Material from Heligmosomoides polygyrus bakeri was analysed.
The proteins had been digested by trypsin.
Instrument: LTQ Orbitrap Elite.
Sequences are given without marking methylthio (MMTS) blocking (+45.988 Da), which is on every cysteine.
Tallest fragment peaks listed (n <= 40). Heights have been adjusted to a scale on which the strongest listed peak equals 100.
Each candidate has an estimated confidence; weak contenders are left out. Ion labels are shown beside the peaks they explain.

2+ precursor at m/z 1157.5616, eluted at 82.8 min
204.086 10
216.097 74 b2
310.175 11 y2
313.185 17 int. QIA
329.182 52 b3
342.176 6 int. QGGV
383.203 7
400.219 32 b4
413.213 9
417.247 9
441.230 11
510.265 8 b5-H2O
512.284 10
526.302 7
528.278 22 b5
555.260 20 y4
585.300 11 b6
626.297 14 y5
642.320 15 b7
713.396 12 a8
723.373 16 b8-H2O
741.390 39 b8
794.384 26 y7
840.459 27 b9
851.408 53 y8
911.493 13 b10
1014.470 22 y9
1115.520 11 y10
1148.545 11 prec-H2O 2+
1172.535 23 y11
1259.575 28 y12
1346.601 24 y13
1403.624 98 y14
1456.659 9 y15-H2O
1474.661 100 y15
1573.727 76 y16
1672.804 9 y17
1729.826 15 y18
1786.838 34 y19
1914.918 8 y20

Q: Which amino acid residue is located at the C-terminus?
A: That is lysine (K).

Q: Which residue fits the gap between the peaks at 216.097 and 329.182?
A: gap=113.085; residue=leucine or isoleucine (L/I); residue mass=113.084

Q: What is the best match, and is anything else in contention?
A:
1) SQIAQGGVVAGSSGTYGPAANMYK [0.99]

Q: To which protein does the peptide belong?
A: Venom allergen/ancylostoma secreted protein-like 17 (G4XWY5), residues 51 to 74.

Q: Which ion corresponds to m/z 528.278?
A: The peak at m/z 528.278 is the ion b5, which here means the first 5 residues (SQIAQ), charge 1+.